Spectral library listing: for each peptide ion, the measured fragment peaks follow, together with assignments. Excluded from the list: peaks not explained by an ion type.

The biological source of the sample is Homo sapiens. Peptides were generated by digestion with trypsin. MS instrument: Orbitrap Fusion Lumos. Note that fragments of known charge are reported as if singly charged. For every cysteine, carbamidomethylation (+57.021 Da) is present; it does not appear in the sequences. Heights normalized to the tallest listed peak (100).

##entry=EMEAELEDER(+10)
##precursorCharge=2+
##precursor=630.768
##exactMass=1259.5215
mz         Rel. Int.  annotation
================================
173.092    17.2       internal-EA-28
183.077    4.3        internal-EA-18
185.127    16.4       y1
201.087    42.5       internal-EA
215.139    3.5        internal-EL-28
233.095    36.2       a2
243.080    26.2       b2-18
243.134    3.2        internal-EL
261.090    15.7       b2
312.118    5.3        internal-EAE-18
314.170    41.2       y2
330.129    5.6        internal-EAE
372.122    40.2       b3-18
390.132    10.0       b3
429.197    20.8       y3
443.160    19.5       b4-18
461.170    3.2        b4
540.228    4.1        y4-18
558.240    51.0       y4
572.203    5.8        b5-18
671.324    99.6       y5
782.358    11.9       y6-18
800.367    76.3       y6
871.405    100.0      y7
982.435    16.7       y8-18
1000.447   96.6       y8
END
Assignment confidence: 0.99